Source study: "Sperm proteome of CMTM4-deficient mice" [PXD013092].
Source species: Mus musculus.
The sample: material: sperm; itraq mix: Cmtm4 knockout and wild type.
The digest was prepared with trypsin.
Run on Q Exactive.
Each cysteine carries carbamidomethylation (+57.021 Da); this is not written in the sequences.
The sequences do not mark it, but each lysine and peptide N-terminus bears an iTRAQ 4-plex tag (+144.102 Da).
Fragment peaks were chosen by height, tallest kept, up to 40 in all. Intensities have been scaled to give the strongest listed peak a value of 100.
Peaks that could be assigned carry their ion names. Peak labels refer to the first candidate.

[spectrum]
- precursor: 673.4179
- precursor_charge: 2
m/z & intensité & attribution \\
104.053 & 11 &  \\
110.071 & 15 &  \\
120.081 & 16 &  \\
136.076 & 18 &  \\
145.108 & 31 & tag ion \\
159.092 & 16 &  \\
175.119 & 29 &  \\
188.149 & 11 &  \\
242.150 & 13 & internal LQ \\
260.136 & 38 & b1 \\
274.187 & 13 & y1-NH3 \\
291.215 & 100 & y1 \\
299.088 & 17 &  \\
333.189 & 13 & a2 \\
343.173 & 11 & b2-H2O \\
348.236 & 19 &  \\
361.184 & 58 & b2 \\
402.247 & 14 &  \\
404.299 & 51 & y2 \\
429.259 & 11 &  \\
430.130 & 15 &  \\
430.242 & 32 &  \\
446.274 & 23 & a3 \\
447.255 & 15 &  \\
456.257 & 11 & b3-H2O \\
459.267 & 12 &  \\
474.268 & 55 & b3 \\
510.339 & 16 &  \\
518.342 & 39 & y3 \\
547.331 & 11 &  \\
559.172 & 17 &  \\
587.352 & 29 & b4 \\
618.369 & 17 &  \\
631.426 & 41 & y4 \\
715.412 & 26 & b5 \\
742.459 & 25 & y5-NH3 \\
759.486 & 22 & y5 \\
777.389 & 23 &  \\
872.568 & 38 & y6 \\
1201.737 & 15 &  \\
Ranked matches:
* DTILQLNLK	0.99
Modified residues: only the fixed ones
Theoretical neutral mass: 1344.8220 Da
Precursor mass error: -0.6 ppm
Intensity explained: 65%
Bond coverage: 8 of 8
Measured neutral mass: 1344.821 Da
Order taken from the database: none